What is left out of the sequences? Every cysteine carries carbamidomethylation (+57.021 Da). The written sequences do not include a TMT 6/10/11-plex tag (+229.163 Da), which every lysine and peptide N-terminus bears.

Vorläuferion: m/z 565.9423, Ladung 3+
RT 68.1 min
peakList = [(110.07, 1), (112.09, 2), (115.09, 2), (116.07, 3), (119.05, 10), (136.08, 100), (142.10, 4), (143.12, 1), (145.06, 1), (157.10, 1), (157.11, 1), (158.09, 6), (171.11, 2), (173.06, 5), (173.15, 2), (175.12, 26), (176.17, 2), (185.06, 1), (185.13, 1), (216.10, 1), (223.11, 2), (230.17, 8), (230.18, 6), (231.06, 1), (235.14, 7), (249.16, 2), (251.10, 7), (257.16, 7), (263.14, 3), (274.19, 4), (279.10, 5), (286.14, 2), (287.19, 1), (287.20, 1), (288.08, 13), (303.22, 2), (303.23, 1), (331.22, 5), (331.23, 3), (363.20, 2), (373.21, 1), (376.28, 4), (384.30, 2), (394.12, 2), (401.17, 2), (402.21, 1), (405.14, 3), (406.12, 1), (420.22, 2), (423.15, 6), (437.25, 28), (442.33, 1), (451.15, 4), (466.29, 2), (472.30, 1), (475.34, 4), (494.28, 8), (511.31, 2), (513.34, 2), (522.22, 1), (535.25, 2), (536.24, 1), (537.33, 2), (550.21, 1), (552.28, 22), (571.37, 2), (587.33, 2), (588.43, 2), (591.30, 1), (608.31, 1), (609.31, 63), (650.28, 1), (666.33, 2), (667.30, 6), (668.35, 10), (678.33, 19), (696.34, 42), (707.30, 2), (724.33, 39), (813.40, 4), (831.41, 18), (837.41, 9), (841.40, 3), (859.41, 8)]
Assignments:
| m/z | ion |
|---|---|
| 175.12 | y1 +R |
| 274.19 | y2 +V |
| 437.25 | y3 +Y |
| 552.28 | y4 +D |
| 667.30 | y5 +D |
| 724.33 | y6 +G |
| 837.41 | y7 +L |
| 331.22 | b1 +T |
| 494.28 | b2 +Y |
| 609.31 | b3 +D |
| 696.34 | b4 +S |
| 859.41 | b5 +Y |
| 157.11 | y1-18 |
| 158.09 | y1-17 |
| 257.16 | y2-17 |
| 420.22 | y3-17 |
| 535.25 | y4-17 |
| 650.28 | y5-17 |
| 707.30 | y6-17 |
| 591.30 | b3-18 |
| 678.33 | b4-18 |
| 841.40 | b5-18 |
| 303.22 | a1 |
| 466.29 | a2 |
| 668.35 | a4 |
| 831.41 | a5 |
| 143.12 | int(LG-28) |
| 145.06 | int(GD-28) |
| 171.11 | int(LG) |
| 173.06 | int(GD) |
| 223.11 | int(SY-28) |
| 231.06 | int(DD) |
| 235.14 | int(YV-28) |
| 251.10 | int(SY) |
| 263.14 | int(YV) |
| 279.10 | int(YD) |
| 286.14 | int(LGD) |
| 288.08 | int(GDD) |
| 394.12 | int(DDY) |
| 401.17 | int(LGDD) |
| 451.15 | int(GDDY) |
| 112.09 | R-17 immonium |
| 136.08 | Y immonium |
| 230.17 | intact tag |
Assignment: TYDSYLGDDYVR
Match confidence: 0.99
Not ruled out: n/a
Modifications: only the fixed ones
Bond coverage: 11 of 11
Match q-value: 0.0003

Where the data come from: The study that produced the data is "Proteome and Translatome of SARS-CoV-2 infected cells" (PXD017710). Organism: Homo sapiens. Experimental condition: run type: fraction series; material: cells; fraction: 2. Protease: trypsin. MS2 spectra: HCD, acquired on Q Exactive HF.